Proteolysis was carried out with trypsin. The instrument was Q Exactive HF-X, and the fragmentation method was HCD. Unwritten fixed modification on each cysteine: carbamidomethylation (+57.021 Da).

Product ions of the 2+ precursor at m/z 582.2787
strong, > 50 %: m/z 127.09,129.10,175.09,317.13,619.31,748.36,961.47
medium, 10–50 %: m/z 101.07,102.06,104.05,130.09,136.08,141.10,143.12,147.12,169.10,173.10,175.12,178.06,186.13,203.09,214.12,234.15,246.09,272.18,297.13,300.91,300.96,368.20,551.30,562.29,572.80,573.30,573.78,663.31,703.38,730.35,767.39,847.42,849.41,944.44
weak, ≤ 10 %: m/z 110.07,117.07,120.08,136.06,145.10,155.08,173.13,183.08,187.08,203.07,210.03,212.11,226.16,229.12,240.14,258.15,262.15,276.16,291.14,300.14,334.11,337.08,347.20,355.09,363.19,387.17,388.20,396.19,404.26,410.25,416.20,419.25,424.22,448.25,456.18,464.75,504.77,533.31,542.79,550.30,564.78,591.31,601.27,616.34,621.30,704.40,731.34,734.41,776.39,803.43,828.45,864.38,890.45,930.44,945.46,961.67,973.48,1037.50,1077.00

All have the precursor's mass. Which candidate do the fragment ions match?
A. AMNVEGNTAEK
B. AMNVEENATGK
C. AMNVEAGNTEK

Chosen: A (AMNVEGNTAEK).

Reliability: very strong, 99%
Fragment annotation:
748.36 y7
175.09 a2
619.31 y6
317.13 b3
129.10 y1-H2O
961.47 y9
203.09 b2
847.42 y8
147.12 y1
944.44 y9-NH3
730.35 y7-H2O
130.09 y1-NH3
562.29 y5
104.05 immonium M
102.06 immonium E
388.20 a4
416.20 b4
448.25 y4
258.15 y2-H2O
347.20 y3
276.16 y2
424.22 y8²⁺